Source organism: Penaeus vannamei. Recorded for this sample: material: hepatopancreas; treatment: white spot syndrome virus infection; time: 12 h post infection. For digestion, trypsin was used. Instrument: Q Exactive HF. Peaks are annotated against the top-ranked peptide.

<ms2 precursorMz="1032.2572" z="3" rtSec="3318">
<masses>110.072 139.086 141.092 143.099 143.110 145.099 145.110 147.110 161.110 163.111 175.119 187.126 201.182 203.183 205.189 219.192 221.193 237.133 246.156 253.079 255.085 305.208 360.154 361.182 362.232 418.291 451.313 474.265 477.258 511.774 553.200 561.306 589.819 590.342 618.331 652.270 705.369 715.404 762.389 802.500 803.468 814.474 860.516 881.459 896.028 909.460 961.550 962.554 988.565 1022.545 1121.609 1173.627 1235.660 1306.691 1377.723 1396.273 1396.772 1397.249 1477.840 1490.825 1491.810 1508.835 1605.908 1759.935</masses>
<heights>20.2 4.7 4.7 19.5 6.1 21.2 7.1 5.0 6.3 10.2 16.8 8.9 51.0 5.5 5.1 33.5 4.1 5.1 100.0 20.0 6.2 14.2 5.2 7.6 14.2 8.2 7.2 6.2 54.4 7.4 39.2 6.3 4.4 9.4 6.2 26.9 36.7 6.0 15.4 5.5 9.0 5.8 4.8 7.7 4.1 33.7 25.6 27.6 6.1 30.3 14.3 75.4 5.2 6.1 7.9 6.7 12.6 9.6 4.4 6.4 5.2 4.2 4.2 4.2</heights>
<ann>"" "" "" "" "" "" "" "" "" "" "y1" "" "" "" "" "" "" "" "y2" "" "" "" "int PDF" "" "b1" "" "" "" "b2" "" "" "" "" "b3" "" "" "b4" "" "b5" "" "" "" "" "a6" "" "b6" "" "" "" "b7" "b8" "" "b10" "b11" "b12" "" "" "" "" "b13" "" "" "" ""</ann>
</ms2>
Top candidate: (itraq8)-GDIDGFLVGGAALK(itraq8)PDFVQIINAR
Confidence: 0.99
Mods: an iTRAQ 8-plex tag on the N-terminus and an iTRAQ 8-plex tag on K14
Elemental formula: C127[13C]14H228N36[15N]2O39
Calculated monoisotopic mass: 3093.7436 Da
Explained intensity: 38%
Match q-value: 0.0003
Protein: Triosephosphate isomerase (TIM, K0E682)
Neutral mass: 3093.750 Da